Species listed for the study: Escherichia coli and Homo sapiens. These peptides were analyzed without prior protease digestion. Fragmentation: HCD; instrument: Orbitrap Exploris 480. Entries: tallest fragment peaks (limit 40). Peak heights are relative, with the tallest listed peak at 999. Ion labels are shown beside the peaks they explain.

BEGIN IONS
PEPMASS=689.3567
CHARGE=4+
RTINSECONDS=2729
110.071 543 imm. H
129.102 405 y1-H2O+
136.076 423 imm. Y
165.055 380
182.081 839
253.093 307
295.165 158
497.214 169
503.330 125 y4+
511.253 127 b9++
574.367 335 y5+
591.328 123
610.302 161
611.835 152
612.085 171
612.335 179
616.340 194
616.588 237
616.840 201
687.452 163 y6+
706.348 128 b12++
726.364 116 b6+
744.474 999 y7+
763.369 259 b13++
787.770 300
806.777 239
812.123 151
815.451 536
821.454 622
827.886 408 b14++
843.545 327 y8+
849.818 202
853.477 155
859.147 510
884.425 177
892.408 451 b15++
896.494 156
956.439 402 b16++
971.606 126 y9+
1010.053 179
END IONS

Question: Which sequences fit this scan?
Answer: GFRHIDSAHLYNNEEQVGLAIRSK (prob. 99%)

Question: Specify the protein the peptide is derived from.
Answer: Aldo-keto reductase family 1 member C1 (AKR1C1, Q04828, Homo sapiens), residues 45 to 68; number of other genes with the same peptide: 1.